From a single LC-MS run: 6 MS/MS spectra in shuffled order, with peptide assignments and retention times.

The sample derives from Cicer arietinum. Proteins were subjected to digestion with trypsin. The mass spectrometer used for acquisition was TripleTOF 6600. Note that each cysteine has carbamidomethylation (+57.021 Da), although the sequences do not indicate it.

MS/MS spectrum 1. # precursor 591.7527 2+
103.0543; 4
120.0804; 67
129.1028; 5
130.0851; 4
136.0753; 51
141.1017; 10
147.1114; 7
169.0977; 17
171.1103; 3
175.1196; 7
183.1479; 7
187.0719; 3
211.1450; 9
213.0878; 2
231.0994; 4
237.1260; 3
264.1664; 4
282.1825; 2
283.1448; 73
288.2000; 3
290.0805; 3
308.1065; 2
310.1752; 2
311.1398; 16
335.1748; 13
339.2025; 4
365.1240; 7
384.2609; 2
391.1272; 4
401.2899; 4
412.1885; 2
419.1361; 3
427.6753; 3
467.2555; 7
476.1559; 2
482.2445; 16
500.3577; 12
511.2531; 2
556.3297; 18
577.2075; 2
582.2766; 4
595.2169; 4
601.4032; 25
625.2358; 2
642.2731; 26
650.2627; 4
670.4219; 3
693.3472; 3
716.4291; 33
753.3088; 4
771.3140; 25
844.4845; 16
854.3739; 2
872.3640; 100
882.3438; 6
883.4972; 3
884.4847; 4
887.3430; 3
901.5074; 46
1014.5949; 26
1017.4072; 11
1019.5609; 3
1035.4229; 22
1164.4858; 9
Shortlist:
  FYTECFGMK: almost certain
Fragment assignments:
103.0543; 4 ?
120.0804; 67 imm(F)
129.1028; 5 y1-H2O+
130.0851; 4 y1-NH3+
136.0753; 51 imm(Y)
141.1017; 10 ?
147.1114; 7 y1+
169.0977; 17 ?
171.1103; 3 ?
175.1196; 7 ?
183.1479; 7 ?
187.0719; 3 ?
211.1450; 9 ?
213.0878; 2 int(TE-H2O)
231.0994; 4 int(TE)
237.1260; 3 ?
264.1664; 4 ?
282.1825; 2 ?
283.1448; 73 a2+
288.2000; 3 ?
290.0805; 3 int(EC)
308.1065; 2 int(CF)
310.1752; 2 ?
311.1398; 16 b2+
335.1748; 13 y3+
339.2025; 4 ?
365.1240; 7 ?
384.2609; 2 ?
391.1272; 4 int(TEC)
401.2899; 4 ?
412.1885; 2 b3+
419.1361; 3 ?
427.6753; 3 y7-H2O++
467.2555; 7 ?
476.1559; 2 ?
482.2445; 16 y4+
500.3577; 12 ?
511.2531; 2 ?
556.3297; 18 ?
577.2075; 2 ?
582.2766; 4 ?
595.2169; 4 ?
601.4032; 25 ?
625.2358; 2 y5-NH3+
642.2731; 26 y5+
650.2627; 4 ?
670.4219; 3 ?
693.3472; 3 ?
716.4291; 33 ?
753.3088; 4 y6-H2O+
771.3140; 25 y6+
844.4845; 16 ?
854.3739; 2 ?
872.3640; 100 y7+
882.3438; 6 ?
883.4972; 3 ?
884.4847; 4 ?
887.3430; 3 b7-H2O+
901.5074; 46 ?
1014.5949; 26 ?
1017.4072; 11 y8-H2O+
1019.5609; 3 ?
1035.4229; 22 y8+
1164.4858; 9 ?
Probable co-eluting peptide: APLGQNTVLLR, 2+, precursor 591.36. Ions: b2+ 169.10, y1+ 175.12, b3+ 282.18, b4+ 339.20, y3+ 401.29, y4+ 500.36, y5+ 601.40
RT: 27.1 min

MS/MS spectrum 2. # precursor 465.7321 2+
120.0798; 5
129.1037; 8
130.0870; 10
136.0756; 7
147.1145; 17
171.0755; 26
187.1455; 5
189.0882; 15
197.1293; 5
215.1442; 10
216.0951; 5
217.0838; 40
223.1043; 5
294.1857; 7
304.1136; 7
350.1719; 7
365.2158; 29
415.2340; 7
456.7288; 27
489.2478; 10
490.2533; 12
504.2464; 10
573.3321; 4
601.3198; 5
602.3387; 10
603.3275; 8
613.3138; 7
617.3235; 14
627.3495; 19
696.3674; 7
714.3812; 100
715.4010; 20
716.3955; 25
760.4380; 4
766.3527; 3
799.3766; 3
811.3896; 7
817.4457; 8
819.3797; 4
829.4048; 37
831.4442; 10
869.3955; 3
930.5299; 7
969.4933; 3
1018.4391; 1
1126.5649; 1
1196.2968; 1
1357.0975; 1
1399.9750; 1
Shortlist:
  TDSYVAFK: almost certain
Fragment assignments:
120.0798; 5 imm(F)
129.1037; 8 y1-H2O+
130.0870; 10 y1-NH3+
136.0756; 7 imm(Y)
147.1145; 17 y1+
171.0755; 26 ?
187.1455; 5 ?
189.0882; 15 a2+
197.1293; 5 ?
215.1442; 10 ?
216.0951; 5 ?
217.0838; 40 b2+
223.1043; 5 ?
294.1857; 7 y2+
304.1136; 7 b3+
350.1719; 7 int(SYV)
365.2158; 29 y3+
415.2340; 7 ?
456.7288; 27 precursor-H2O++
489.2478; 10 ?
490.2533; 12 ?
504.2464; 10 ?
573.3321; 4 ?
601.3198; 5 ?
602.3387; 10 ?
603.3275; 8 ?
613.3138; 7 ?
617.3235; 14 ?
627.3495; 19 y5+
696.3674; 7 y6-H2O+
714.3812; 100 y6+
715.4010; 20 ?
716.3955; 25 ?
760.4380; 4 ?
766.3527; 3 b7-H2O+
799.3766; 3 ?
811.3896; 7 y7-H2O+
817.4457; 8 ?
819.3797; 4 ?
829.4048; 37 y7+
831.4442; 10 ?
869.3955; 3 ?
930.5299; 7 ?
969.4933; 3 ?
1018.4391; 1 ?
1126.5649; 1 ?
1196.2968; 1 ?
1357.0975; 1 ?
1399.9750; 1 ?
RT: 22.7 min

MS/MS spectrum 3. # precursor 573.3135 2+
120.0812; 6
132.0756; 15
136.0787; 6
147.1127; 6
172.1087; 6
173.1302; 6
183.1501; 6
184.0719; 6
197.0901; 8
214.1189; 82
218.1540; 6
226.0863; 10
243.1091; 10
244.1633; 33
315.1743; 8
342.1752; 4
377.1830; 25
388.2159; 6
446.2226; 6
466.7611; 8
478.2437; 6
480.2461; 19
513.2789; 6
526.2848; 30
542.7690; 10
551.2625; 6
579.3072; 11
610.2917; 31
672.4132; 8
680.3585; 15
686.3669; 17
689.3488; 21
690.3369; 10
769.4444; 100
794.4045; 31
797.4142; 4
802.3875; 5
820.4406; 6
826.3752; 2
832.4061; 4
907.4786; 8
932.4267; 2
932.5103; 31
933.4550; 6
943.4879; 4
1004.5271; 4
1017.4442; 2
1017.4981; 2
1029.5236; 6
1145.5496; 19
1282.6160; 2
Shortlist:
  VNYPIISDPK: almost certain
Fragment assignments:
120.0812; 6 ?
132.0756; 15 ?
136.0787; 6 ?
147.1127; 6 y1+
172.1087; 6 ?
173.1302; 6 ?
183.1501; 6 ?
184.0719; 6 ?
197.0901; 8 b2-NH3+
214.1189; 82 b2+
218.1540; 6 ?
226.0863; 10 ?
243.1091; 10 ?
244.1633; 33 y2+
315.1743; 8 ?
342.1752; 4 ?
377.1830; 25 b3+
388.2159; 6 ?
446.2226; 6 y4+
466.7611; 8 y8++
478.2437; 6 ?
480.2461; 19 ?
513.2789; 6 ?
526.2848; 30 int(PIISD)
542.7690; 10 ?
551.2625; 6 ?
579.3072; 11 ?
610.2917; 31 ?
672.4132; 8 ?
680.3585; 15 ?
686.3669; 17 ?
689.3488; 21 ?
690.3369; 10 ?
769.4444; 100 y7+
794.4045; 31 ?
797.4142; 4 ?
802.3875; 5 ?
820.4406; 6 ?
826.3752; 2 ?
832.4061; 4 ?
907.4786; 8 ?
932.4267; 2 ?
932.5103; 31 y8+
933.4550; 6 ?
943.4879; 4 ?
1004.5271; 4 ?
1017.4442; 2 ?
1017.4981; 2 ?
1029.5236; 6 y9-NH3+
1145.5496; 19 ?
1282.6160; 2 ?
RT: 25.5 min

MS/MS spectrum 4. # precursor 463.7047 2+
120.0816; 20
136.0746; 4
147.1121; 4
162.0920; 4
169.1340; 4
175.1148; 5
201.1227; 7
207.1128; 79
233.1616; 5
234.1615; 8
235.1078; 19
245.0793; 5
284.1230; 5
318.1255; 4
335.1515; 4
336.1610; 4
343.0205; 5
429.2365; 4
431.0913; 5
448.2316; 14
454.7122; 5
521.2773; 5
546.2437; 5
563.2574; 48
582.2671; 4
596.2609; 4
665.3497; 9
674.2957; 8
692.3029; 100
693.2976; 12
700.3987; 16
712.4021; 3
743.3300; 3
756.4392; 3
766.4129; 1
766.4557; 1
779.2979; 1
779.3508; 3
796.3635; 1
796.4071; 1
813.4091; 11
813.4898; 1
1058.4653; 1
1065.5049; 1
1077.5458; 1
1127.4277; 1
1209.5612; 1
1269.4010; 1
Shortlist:
  SFEDLCR: highly likely
Fragment assignments:
120.0816; 20 imm(F)
136.0746; 4 ?
147.1121; 4 ?
162.0920; 4 ?
169.1340; 4 ?
175.1148; 5 ?
201.1227; 7 ?
207.1128; 79 a2+
233.1616; 5 ?
234.1615; 8 ?
235.1078; 19 b2+
245.0793; 5 ?
284.1230; 5 ?
318.1255; 4 y2-NH3+
335.1515; 4 y2+
336.1610; 4 a3+
343.0205; 5 ?
429.2365; 4 ?
431.0913; 5 ?
448.2316; 14 y3+
454.7122; 5 ?
521.2773; 5 ?
546.2437; 5 y4-NH3+
563.2574; 48 y4+
582.2671; 4 ?
596.2609; 4 ?
665.3497; 9 ?
674.2957; 8 y5-H2O+
692.3029; 100 y5+
693.2976; 12 ?
700.3987; 16 ?
712.4021; 3 ?
743.3300; 3 ?
756.4392; 3 ?
766.4129; 1 ?
766.4557; 1 ?
779.2979; 1 ?
779.3508; 3 ?
796.3635; 1 ?
796.4071; 1 ?
813.4091; 11 ?
813.4898; 1 ?
1058.4653; 1 ?
1065.5049; 1 ?
1077.5458; 1 ?
1127.4277; 1 ?
1209.5612; 1 ?
1269.4010; 1 ?
RT: 22.6 min

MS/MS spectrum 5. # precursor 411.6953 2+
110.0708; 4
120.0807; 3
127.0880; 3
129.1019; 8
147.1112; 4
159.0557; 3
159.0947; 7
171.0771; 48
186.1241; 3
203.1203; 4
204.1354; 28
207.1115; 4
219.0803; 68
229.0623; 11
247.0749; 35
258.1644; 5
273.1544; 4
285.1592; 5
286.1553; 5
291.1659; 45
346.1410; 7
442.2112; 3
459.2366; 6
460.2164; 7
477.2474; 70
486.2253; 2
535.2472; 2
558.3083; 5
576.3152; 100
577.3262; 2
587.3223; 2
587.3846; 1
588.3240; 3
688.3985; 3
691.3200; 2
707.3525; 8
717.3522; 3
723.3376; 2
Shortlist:
  DMVWSGK: almost certain
Fragment assignments:
110.0708; 4 ?
120.0807; 3 ?
127.0880; 3 ?
129.1019; 8 y1-H2O+
147.1112; 4 y1+
159.0557; 3 ?
159.0947; 7 imm(W)
171.0771; 48 ?
186.1241; 3 y2-H2O+
203.1203; 4 ?
204.1354; 28 y2+
207.1115; 4 ?
219.0803; 68 a2+
229.0623; 11 b2-H2O+
247.0749; 35 b2+
258.1644; 5 ?
273.1544; 4 y3-H2O+
285.1592; 5 ?
286.1553; 5 int(VW)
291.1659; 45 y3+
346.1410; 7 b3+
442.2112; 3 ?
459.2366; 6 y4-H2O+
460.2164; 7 y4-NH3+
477.2474; 70 y4+
486.2253; 2 ?
535.2472; 2 ?
558.3083; 5 y5-H2O+
576.3152; 100 y5+
577.3262; 2 ?
587.3223; 2 ?
587.3846; 1 ?
588.3240; 3 ?
688.3985; 3 ?
691.3200; 2 ?
707.3525; 8 y6+
717.3522; 3 ?
723.3376; 2 ?
RT: 23.0 min

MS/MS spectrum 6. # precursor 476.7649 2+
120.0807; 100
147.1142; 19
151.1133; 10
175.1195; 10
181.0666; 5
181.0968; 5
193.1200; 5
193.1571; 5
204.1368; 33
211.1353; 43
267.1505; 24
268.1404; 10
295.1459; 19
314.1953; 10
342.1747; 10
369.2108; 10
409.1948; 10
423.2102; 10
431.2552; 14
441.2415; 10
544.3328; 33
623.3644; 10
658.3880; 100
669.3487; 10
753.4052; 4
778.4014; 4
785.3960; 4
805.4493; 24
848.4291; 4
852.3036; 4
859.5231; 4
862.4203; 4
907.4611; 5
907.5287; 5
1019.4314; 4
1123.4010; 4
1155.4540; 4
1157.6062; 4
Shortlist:
  FFNINIGK: almost certain
Fragment assignments:
120.0807; 100 imm(F)
147.1142; 19 y1+
151.1133; 10 ?
175.1195; 10 ?
181.0666; 5 ?
181.0968; 5 ?
193.1200; 5 ?
193.1571; 5 ?
204.1368; 33 y2+
211.1353; 43 ?
267.1505; 24 a2+
268.1404; 10 ?
295.1459; 19 b2+
314.1953; 10 ?
342.1747; 10 ?
369.2108; 10 ?
409.1948; 10 b3+
423.2102; 10 ?
431.2552; 14 y4+
441.2415; 10 ?
544.3328; 33 ?
623.3644; 10 ?
658.3880; 100 y6+
669.3487; 10 ?
753.4052; 4 ?
778.4014; 4 ?
785.3960; 4 ?
805.4493; 24 y7+
848.4291; 4 ?
852.3036; 4 ?
859.5231; 4 ?
862.4203; 4 ?
907.4611; 5 ?
907.5287; 5 ?
1019.4314; 4 ?
1123.4010; 4 ?
1155.4540; 4 ?
1157.6062; 4 ?
RT: 30.4 min